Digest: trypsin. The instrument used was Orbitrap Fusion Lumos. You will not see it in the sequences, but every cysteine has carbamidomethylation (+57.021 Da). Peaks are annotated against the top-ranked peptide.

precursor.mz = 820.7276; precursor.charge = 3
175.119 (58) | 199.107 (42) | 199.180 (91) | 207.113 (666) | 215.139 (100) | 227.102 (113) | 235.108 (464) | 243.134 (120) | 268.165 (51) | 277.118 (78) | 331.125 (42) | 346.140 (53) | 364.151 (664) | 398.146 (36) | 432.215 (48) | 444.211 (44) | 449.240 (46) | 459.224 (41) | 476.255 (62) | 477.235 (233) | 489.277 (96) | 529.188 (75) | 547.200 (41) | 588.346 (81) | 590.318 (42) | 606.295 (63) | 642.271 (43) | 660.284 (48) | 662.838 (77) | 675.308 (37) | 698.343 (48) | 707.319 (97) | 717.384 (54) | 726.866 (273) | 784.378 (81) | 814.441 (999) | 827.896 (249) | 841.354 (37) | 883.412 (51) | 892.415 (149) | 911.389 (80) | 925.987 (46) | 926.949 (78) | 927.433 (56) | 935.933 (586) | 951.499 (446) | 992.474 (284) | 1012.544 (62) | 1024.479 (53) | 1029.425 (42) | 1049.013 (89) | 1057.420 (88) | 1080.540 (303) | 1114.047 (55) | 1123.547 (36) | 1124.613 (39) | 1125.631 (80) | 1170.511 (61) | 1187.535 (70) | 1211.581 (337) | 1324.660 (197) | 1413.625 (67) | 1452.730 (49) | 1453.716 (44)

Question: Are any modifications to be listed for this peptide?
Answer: No modification to report.

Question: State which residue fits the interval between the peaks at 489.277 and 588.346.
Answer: Here the gap is 99.069, a match for valine (V) with its residue mass of 99.068.

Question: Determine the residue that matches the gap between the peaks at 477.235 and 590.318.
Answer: Peak-to-peak difference 113.083; matches leucine or isoleucine (L/I), residue mass 113.084.

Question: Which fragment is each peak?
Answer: {"814.441": "y7+", "207.113": "a2+", "364.151": "b3+", "935.933": "y17++", "235.108": "b2+", "951.499": "y8+", "1211.581": "y10+", "1080.540": "y9+", "992.474": "y18++", "726.866": "y13++", "827.896": "y15++", "477.235": "b4+", "1324.660": "y11+", "892.415": "y16++", "243.134": "int EL", "227.102": "int PE", "215.139": "int EL-CO", "489.277": "y4+", "1049.013": "y19++", "784.378": "y14++", "588.346": "y5+", "277.118": "int FE", "662.838": "y11++", "606.295": "y10++", "476.255": "y8++", "175.119": "y1+", "717.384": "y6+", "346.140": "b3-H2O+", "883.412": "y16-H2O++", "1452.730": "y13+", "449.240": "a4+", "444.211": "int EVSQ", "590.318": "b5+", "331.125": "int SDGA", "199.107": "int PE-CO", "459.224": "b4-H2O+", "398.146": "int MEH"}

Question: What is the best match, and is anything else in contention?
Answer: SFELLSESDGALMEHPEVSQVR
How sure: confident, 99%

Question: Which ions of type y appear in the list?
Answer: y1, y4, y5, y6, y7, y8, y9, y10, y11, y13, y14, y15, y16, y17, y18 and y19.

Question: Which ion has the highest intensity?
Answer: It is y7+ at m/z 814.441: the last 7 residues (PEVSQVR), charge 1+.

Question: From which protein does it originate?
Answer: Bestrophin-1 (BEST1, O76090), residues 512 to 533.

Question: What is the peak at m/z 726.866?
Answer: Assignment for m/z 726.866: y13++, i.e. the last 13 residues (GALMEHPEVSQVR), charge 2+.